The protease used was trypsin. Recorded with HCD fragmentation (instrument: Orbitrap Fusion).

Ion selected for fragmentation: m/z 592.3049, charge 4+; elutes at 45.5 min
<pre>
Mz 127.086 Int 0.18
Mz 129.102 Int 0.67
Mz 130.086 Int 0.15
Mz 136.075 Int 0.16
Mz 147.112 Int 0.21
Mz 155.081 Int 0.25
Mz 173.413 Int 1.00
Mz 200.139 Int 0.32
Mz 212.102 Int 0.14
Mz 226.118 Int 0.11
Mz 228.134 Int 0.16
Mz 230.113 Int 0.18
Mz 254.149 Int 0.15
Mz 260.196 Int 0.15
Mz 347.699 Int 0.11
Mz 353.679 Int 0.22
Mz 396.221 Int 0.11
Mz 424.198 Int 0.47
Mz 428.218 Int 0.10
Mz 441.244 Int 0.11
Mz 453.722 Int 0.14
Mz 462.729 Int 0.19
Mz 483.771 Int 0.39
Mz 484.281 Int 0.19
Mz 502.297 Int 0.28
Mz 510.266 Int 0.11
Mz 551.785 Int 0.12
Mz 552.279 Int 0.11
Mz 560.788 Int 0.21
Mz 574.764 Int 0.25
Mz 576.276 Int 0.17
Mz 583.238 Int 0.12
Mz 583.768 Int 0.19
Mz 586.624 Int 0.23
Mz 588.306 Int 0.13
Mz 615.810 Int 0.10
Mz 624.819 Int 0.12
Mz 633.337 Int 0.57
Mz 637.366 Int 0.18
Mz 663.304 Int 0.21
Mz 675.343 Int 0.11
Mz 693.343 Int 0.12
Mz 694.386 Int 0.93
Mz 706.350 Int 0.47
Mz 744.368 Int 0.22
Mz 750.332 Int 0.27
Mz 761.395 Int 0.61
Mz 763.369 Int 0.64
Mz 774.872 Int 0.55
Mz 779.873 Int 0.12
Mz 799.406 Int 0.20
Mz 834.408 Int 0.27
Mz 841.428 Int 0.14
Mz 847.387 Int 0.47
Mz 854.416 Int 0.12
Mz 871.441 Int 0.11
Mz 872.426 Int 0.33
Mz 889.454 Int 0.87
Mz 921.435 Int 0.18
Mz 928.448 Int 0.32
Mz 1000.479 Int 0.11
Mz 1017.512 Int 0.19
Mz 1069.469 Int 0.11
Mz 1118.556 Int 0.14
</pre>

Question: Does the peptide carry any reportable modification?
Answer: The answer is no.

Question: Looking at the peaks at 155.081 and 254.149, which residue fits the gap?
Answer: The difference is 99.068, which corresponds to valine (V), residue mass 99.068.

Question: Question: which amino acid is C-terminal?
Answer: K (lysine).

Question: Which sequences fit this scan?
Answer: GPVKPTGGPGGGGTQTQQQMNQLK - confident

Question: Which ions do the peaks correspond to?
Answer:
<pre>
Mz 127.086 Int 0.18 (a2+)
Mz 129.102 Int 0.67 (y1-H2O+)
Mz 130.086 Int 0.15 (y1-NH3+)
Mz 136.075 Int 0.16 (unassigned)
Mz 147.112 Int 0.21 (y1+)
Mz 155.081 Int 0.25 (b2+)
Mz 173.413 Int 1.00 (unassigned)
Mz 200.139 Int 0.32 (unassigned)
Mz 212.102 Int 0.14 (int. GGP)
Mz 226.118 Int 0.11 (unassigned)
Mz 228.134 Int 0.16 (unassigned)
Mz 230.113 Int 0.18 (int. TQ)
Mz 254.149 Int 0.15 (b3+)
Mz 260.196 Int 0.15 (y2+)
Mz 347.699 Int 0.11 (b8++)
Mz 353.679 Int 0.22 (unassigned)
Mz 396.221 Int 0.11 (b9++)
Mz 424.198 Int 0.47 (unassigned)
Mz 428.218 Int 0.10 (unassigned)
Mz 441.244 Int 0.11 (unassigned)
Mz 453.722 Int 0.14 (unassigned)
Mz 462.729 Int 0.19 (unassigned)
Mz 483.771 Int 0.39 (unassigned)
Mz 484.281 Int 0.19 (unassigned)
Mz 502.297 Int 0.28 (y4+)
Mz 510.266 Int 0.11 (b13++)
Mz 551.785 Int 0.12 (b14-H2O++)
Mz 552.279 Int 0.11 (b14-NH3++)
Mz 560.788 Int 0.21 (b14++)
Mz 574.764 Int 0.25 (unassigned)
Mz 576.276 Int 0.17 (unassigned)
Mz 583.238 Int 0.12 (unassigned)
Mz 583.768 Int 0.19 (unassigned)
Mz 586.624 Int 0.23 (unassigned)
Mz 588.306 Int 0.13 (unassigned)
Mz 615.810 Int 0.10 (b15-H2O++)
Mz 624.819 Int 0.12 (b15++)
Mz 633.337 Int 0.57 (y5+)
Mz 637.366 Int 0.18 (b7+)
Mz 663.304 Int 0.21 (unassigned)
Mz 675.343 Int 0.11 (b16++)
Mz 693.343 Int 0.12 (unassigned)
Mz 694.386 Int 0.93 (b8+)
Mz 706.350 Int 0.47 (unassigned)
Mz 744.368 Int 0.22 (y6-NH3+)
Mz 750.332 Int 0.27 (unassigned)
Mz 761.395 Int 0.61 (y6+)
Mz 763.369 Int 0.64 (unassigned)
Mz 774.872 Int 0.55 (unassigned)
Mz 779.873 Int 0.12 (unassigned)
Mz 799.406 Int 0.20 (unassigned)
Mz 834.408 Int 0.27 (unassigned)
Mz 841.428 Int 0.14 (unassigned)
Mz 847.387 Int 0.47 (unassigned)
Mz 854.416 Int 0.12 (unassigned)
Mz 871.441 Int 0.11 (unassigned)
Mz 872.426 Int 0.33 (y7-NH3+)
Mz 889.454 Int 0.87 (y7+)
Mz 921.435 Int 0.18 (unassigned)
Mz 928.448 Int 0.32 (unassigned)
Mz 1000.479 Int 0.11 (y8-NH3+)
Mz 1017.512 Int 0.19 (y8+)
Mz 1069.469 Int 0.11 (unassigned)
Mz 1118.556 Int 0.14 (y9+)
</pre>